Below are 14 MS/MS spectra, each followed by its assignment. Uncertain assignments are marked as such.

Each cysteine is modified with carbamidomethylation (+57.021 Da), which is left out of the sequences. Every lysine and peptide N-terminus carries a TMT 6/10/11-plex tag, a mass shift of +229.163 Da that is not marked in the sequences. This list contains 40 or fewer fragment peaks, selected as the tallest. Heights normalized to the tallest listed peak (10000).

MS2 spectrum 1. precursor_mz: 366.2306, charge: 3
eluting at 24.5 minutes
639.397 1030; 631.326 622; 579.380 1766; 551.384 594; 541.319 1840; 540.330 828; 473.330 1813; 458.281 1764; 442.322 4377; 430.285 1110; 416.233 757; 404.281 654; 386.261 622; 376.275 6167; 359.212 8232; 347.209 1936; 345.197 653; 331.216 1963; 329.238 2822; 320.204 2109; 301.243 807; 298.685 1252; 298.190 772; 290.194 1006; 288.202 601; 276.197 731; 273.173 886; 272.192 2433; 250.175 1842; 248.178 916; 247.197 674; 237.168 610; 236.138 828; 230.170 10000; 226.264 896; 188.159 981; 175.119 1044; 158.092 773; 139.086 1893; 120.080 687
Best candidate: not identified

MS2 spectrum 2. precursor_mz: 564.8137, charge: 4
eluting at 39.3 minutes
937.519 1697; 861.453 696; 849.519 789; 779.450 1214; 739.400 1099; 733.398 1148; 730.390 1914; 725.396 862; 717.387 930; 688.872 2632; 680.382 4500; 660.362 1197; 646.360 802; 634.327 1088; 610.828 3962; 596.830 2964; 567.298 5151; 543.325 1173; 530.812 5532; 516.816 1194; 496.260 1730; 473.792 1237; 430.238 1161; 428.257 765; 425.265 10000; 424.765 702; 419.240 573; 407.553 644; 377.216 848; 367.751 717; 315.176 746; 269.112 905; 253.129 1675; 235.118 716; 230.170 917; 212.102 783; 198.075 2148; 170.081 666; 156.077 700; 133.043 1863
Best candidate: unknown

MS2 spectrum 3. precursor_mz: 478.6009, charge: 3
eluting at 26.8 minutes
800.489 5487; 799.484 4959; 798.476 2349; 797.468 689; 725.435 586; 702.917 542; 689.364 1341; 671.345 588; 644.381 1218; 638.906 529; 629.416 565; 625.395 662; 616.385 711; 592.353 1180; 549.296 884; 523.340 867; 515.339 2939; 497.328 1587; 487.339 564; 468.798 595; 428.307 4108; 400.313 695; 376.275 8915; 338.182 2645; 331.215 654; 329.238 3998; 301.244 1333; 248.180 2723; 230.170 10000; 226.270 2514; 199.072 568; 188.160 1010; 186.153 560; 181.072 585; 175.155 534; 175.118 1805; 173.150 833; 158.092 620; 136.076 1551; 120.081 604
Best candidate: not identified

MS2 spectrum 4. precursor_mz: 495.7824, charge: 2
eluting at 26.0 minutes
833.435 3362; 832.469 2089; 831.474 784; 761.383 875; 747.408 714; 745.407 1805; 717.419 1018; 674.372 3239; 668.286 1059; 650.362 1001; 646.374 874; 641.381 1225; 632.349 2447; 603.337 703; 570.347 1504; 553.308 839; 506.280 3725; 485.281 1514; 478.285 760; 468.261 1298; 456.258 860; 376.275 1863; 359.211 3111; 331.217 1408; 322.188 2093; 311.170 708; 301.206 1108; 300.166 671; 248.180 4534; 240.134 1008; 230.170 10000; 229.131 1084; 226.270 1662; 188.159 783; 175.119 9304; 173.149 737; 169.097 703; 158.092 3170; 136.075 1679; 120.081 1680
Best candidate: EFPAAAR 95%
Order not fixed by the main ion series: none
Marked peaks:
833.435 3362 [unassigned]; 832.469 2089 [unassigned]; 831.474 784 [unassigned]; 761.383 875 [unassigned]; 747.408 714 [unassigned]; 745.407 1805 [b5+]; 717.419 1018 [unassigned]; 674.372 3239 [b4+]; 668.286 1059 [unassigned]; 650.362 1001 [unassigned]; 646.374 874 [a4+]; 641.381 1225 [unassigned]; 632.349 2447 [y6+]; 603.337 703 [b3+]; 570.347 1504 [unassigned]; 553.308 839 [unassigned]; 506.280 3725 [b2+]; 485.281 1514 [y5+]; 478.285 760 [a2+]; 468.261 1298 [y5-NH3+]; 456.258 860 [unassigned]; 376.275 1863 [unassigned]; 359.211 3111 [b1+]; 331.217 1408 [a1+]; 322.188 2093 [unassigned]; 311.170 708 [PAAA internal]; 301.206 1108 [unassigned]; 300.166 671 [y3-NH3+]; 248.180 4534 [unassigned]; 240.134 1008 [PAA internal]; 230.170 10000 [whole tag]; 229.131 1084 [y2-NH3+]; 226.270 1662 [unassigned]; 188.159 783 [unassigned]; 175.119 9304 [y1+]; 173.149 737 [unassigned]; 169.097 703 [PA internal]; 158.092 3170 [y1-NH3+]; 136.075 1679 [unassigned]; 120.081 1680 [imm. F]

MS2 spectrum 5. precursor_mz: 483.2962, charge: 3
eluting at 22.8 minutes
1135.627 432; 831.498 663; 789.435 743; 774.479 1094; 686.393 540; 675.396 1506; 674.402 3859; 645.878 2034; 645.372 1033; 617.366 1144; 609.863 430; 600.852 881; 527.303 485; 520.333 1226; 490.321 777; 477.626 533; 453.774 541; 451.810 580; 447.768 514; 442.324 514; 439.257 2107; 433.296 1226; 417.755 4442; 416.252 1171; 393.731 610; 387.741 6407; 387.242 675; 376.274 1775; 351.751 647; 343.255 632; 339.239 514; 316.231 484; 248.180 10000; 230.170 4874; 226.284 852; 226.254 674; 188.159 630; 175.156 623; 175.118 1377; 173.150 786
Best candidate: none found

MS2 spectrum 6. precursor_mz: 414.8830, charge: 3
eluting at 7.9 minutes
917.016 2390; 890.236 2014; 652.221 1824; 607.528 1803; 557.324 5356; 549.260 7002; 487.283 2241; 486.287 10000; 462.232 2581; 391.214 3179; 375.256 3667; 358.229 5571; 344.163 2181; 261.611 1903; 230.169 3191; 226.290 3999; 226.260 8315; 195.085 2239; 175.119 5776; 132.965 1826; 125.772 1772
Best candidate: QQAHSTGER 90%
Protein match: Zinc finger and SCAN domain-containing protein 31 (ZSCAN31, Q96LW9) | Order not fixed by the main ion series: T6-E8
Marked peaks:
917.016 2390 [unassigned]; 890.236 2014 [unassigned]; 652.221 1824 [unassigned]; 607.528 1803 [unassigned]; 557.324 5356 [b3+]; 549.260 7002 [y5+]; 487.283 2241 [unassigned]; 486.287 10000 [b2+]; 462.232 2581 [y4+]; 391.214 3179 [b5++]; 375.256 3667 [unassigned]; 358.229 5571 [b1+]; 344.163 2181 [y3-NH3+]; 261.611 1903 [unassigned]; 230.169 3191 [whole tag]; 226.290 3999 [unassigned]; 226.260 8315 [unassigned]; 195.085 2239 [unassigned]; 175.119 5776 [y1+]; 132.965 1826 [unassigned]; 125.772 1772 [unassigned]

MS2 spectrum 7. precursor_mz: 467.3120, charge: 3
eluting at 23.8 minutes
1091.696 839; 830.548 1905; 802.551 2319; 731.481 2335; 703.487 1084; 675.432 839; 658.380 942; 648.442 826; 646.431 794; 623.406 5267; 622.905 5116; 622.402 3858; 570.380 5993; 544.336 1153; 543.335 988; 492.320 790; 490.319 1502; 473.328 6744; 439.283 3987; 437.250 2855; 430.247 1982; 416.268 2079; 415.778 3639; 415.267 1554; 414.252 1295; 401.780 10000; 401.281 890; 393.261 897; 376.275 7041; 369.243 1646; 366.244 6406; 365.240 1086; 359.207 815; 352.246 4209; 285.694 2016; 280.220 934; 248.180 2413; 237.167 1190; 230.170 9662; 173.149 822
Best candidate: no confident match

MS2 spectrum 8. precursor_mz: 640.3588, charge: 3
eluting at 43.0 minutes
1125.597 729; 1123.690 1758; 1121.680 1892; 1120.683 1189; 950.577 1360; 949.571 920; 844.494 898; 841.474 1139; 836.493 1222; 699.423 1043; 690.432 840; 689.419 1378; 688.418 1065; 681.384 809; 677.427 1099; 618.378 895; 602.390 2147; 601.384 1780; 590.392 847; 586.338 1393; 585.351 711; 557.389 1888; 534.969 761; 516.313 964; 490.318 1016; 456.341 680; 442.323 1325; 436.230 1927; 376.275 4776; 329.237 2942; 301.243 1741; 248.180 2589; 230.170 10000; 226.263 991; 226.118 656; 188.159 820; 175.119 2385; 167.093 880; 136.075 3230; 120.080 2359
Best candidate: IITPQENFEQNK 75%
Marked peaks:
1125.597 729 [unassigned]; 1123.690 1758 [unassigned]; 1121.680 1892 [unassigned]; 1120.683 1189 [unassigned]; 950.577 1360 [unassigned]; 949.571 920 [unassigned]; 844.494 898 [unassigned]; 841.474 1139 [unassigned]; 836.493 1222 [unassigned]; 699.423 1043 [unassigned]; 690.432 840 [unassigned]; 689.419 1378 [unassigned]; 688.418 1065 [unassigned]; 681.384 809 [unassigned]; 677.427 1099 [unassigned]; 618.378 895 [y3+]; 602.390 2147 [unassigned]; 601.384 1780 [unassigned]; 590.392 847 [unassigned]; 586.338 1393 [unassigned]; 585.351 711 [unassigned]; 557.389 1888 [b3+]; 534.969 761 [unassigned]; 516.313 964 [unassigned]; 490.318 1016 [y2+]; 456.341 680 [b2+]; 442.323 1325 [unassigned]; 436.230 1927 [unassigned]; 376.275 4776 [y1+]; 329.237 2942 [unassigned]; 301.243 1741 [unassigned]; 248.180 2589 [unassigned]; 230.170 10000 [whole tag]; 226.263 991 [unassigned]; 226.118 656 [unassigned]; 188.159 820 [unassigned]; 175.119 2385 [unassigned]; 167.093 880 [unassigned]; 136.075 3230 [unassigned]; 120.080 2359 [imm. F]

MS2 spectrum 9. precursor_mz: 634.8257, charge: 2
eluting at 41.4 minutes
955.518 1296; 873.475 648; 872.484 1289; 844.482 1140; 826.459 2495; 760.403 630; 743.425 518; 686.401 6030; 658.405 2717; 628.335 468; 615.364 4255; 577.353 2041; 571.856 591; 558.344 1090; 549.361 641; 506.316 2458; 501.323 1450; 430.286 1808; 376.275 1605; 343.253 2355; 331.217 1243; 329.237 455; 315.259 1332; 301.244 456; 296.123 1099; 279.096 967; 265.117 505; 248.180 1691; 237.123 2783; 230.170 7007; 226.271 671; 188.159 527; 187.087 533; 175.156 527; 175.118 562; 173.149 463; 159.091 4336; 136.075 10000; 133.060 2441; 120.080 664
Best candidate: unidentified

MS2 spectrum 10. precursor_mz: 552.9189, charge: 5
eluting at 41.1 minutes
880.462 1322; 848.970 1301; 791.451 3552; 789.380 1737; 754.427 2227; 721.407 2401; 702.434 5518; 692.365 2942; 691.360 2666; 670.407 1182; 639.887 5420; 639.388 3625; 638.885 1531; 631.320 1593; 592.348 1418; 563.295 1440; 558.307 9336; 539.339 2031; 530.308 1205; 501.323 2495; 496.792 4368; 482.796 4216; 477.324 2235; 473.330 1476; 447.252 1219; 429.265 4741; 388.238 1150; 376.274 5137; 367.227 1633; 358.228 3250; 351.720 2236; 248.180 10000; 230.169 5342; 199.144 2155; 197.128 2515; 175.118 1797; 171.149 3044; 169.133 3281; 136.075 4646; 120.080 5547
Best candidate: unidentified

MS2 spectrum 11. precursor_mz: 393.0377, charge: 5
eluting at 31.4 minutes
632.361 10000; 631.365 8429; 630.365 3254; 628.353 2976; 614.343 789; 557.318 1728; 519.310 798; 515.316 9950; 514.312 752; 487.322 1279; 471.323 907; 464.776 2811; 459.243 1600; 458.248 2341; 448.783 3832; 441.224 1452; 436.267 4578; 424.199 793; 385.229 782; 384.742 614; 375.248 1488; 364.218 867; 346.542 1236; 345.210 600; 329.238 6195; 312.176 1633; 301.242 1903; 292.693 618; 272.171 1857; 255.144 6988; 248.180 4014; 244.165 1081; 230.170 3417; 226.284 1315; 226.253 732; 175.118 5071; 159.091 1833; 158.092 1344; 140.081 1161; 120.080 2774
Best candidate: not identified

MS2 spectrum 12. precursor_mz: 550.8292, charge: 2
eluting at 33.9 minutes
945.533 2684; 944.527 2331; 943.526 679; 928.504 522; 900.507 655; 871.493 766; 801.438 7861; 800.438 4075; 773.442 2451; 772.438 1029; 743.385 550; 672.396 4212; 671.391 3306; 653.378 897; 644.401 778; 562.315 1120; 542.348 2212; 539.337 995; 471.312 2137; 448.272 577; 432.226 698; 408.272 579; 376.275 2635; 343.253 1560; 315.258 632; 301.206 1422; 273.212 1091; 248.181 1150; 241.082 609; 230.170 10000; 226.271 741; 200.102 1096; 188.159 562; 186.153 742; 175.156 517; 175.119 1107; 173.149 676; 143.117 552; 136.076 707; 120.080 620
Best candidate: unassigned

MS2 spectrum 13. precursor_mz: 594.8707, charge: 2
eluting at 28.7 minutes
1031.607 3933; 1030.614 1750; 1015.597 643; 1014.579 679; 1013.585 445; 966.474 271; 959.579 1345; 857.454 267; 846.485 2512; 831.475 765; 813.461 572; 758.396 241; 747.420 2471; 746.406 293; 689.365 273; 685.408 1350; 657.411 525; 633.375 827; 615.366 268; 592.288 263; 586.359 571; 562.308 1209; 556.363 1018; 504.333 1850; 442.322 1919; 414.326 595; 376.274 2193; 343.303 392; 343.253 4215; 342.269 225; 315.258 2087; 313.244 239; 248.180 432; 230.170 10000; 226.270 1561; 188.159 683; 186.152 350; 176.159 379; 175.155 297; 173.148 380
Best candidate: no confident match

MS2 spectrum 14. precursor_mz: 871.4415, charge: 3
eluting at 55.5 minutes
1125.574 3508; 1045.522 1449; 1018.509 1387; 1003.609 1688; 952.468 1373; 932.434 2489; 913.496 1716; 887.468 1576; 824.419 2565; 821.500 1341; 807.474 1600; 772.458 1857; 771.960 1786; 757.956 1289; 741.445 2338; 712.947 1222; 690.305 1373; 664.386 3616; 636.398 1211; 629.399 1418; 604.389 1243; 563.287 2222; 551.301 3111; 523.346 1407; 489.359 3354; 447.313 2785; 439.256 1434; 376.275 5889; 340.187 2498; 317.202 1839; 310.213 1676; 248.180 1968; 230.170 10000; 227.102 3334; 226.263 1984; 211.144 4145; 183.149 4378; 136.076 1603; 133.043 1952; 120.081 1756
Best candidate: unknown

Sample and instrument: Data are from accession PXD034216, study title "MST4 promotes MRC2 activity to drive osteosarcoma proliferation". The sample analysed here came from Homo sapiens. The sample: strain: SaOS-2; material: osteosarcoma cells; tmt mix: MST4 overexpression and empty vector control, three replicates each. enzyme=trypsin. MS/MS on Orbitrap Fusion, fragmentation by HCD.